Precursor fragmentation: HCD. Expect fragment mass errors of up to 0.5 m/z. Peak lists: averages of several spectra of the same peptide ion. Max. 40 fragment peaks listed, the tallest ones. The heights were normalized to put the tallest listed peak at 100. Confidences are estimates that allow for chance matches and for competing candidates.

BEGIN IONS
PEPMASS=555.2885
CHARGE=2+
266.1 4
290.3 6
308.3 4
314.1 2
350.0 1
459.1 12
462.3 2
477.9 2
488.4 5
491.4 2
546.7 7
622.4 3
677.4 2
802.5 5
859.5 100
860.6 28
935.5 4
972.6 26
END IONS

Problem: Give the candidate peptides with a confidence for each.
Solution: HIGQGEVVDR
Certainty: secure

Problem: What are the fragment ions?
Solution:
859.5 → y8
860.6 → y8 isotope
972.6 → y9
488.4 → y4
935.5 → b9
308.3 → b3
622.4 → b6
477.9 → y9-H2O^2